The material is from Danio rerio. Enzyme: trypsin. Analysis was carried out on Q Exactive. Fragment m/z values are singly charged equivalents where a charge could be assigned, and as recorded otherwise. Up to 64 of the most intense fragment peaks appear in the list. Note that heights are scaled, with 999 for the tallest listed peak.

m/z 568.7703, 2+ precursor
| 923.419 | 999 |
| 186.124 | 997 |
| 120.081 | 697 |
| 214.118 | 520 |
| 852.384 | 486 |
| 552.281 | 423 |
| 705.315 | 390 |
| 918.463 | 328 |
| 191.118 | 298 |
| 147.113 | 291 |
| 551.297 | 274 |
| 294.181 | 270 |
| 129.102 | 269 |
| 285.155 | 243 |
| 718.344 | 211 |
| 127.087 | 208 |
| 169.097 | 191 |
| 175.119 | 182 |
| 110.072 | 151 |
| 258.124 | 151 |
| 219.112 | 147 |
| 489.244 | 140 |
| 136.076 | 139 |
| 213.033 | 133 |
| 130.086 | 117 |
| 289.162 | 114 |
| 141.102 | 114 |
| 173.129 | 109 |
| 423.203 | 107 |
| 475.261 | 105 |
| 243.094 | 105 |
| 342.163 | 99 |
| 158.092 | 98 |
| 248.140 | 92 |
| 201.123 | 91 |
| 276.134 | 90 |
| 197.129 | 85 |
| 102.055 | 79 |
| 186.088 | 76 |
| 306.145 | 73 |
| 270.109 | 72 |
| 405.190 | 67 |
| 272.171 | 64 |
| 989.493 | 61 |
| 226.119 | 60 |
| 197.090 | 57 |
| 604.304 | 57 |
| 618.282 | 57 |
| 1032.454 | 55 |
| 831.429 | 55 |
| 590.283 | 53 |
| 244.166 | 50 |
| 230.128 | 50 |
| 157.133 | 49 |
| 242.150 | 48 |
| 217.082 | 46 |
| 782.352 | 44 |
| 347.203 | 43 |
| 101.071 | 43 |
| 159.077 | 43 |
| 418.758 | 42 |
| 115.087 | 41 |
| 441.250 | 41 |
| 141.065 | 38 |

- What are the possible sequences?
  NVAFSEAEGGR, probability 99%

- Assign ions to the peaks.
  y1 at 175.119 | y3 at 289.162 | y5 at 489.244 | y6 at 618.282 | y7 at 705.315 | y8 at 852.384 | y9 at 923.419 | b2 at 214.118 | b3 at 285.155 | y1-17 at 158.092 | b2-17 at 197.090 | a2 at 186.124 | internal AF-28 at 191.118 | internal SE at 217.082 | internal AF at 219.112 | internal AFS at 306.145 | imm(E) at 102.055 | imm(F) at 120.081

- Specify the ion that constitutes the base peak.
  m/z 923.419, ion y9, the last 9 residues (AFSEAEGGR), charge 1+.

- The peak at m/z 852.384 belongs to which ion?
  What appears at m/z 852.384 is y8, namely the last 8 residues (FSEAEGGR), charge 1+.

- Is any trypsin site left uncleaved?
  None were missed.

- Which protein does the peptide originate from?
  Matrilin-1 (matn1, A5WWJ4), residues 126 to 136.